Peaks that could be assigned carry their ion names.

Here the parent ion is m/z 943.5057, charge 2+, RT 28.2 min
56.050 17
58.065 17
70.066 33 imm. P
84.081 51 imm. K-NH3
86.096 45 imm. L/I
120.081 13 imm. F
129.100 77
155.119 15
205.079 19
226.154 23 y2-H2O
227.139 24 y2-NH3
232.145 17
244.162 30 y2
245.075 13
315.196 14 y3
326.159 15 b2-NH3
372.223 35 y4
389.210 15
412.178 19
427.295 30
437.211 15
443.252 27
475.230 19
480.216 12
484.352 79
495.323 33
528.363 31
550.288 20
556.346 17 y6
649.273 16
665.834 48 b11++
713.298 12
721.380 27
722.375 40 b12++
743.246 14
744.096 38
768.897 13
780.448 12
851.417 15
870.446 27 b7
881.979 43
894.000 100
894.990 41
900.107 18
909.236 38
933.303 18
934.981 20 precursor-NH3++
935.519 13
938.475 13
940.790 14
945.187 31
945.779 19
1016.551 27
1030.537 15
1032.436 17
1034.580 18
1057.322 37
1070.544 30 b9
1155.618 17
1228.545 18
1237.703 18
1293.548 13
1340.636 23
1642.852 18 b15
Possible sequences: {"RWGLEIDEALFLAGAPK": "90%"}
Intensity explained: 29%
Protein match: 5'-nucleotidase, cytosolic IB (NT5C1B, F7AJ59)
Organism: Equus caballus
Residues whose order the peaks leave open: R1-D7, E8-A9, L10-F11, P16-K17

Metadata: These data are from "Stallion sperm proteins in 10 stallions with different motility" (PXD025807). Source organism: Equus caballus. Conditions of this sample: material: spermatozoa; method: reversed-phase UHPLC, positive ESI, Q-TOF, auto MS/MS, label-free. The digesting enzyme was trypsin. Ion dissociation was performed by CID.